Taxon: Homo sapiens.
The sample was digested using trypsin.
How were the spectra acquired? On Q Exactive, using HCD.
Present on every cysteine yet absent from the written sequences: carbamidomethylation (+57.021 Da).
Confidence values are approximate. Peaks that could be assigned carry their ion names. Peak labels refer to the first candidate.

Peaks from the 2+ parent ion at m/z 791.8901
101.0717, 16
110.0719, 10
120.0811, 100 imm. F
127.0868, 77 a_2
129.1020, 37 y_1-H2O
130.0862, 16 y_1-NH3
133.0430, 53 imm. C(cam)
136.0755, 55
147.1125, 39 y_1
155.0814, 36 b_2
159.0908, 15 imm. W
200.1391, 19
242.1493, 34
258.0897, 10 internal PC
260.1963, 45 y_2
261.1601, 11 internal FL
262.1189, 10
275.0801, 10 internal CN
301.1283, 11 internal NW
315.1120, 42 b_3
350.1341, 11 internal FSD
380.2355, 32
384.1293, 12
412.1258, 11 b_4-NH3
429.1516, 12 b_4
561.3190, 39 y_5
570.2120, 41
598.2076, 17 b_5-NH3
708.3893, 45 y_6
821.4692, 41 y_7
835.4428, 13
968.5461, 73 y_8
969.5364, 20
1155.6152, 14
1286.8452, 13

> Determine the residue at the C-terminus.
Residue: lysine (K).

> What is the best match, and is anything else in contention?
GPCNWFLFSDVLK [99%]

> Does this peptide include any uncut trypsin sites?
It has none.

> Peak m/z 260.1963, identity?
The ion at m/z 260.1963 is y_2, corresponding to the last 2 residues (LK), charge 1+.